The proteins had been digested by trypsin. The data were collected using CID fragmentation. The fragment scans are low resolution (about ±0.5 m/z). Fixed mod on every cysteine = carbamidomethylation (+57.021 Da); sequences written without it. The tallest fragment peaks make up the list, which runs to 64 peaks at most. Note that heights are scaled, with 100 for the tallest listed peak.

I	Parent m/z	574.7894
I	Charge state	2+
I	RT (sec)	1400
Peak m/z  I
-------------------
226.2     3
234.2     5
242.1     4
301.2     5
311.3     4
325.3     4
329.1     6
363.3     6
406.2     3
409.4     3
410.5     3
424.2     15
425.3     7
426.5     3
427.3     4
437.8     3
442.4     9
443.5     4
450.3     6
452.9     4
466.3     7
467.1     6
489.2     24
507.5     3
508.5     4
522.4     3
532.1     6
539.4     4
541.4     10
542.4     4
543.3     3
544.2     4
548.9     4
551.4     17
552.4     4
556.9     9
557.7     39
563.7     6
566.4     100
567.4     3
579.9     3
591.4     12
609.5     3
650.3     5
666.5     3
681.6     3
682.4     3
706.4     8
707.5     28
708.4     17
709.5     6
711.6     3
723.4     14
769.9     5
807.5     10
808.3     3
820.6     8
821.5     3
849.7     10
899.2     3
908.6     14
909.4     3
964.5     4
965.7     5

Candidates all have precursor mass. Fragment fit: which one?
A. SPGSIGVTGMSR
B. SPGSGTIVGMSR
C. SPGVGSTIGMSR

Answer: A
Series b and y, matched ions: 11 for A, 7 for B and 5 for C.

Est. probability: 99%
Peak annotations: b4-H2O+ at 311.3; b5-H2O+ at 424.2; b5+ at 442.4; y4+ at 450.3; y5+ at 551.4; y5+ isotope at 552.4; y7+ at 707.5; y7+ isotope at 708.4; y8+ at 820.6; y8+ isotope at 821.5; y10+ at 964.5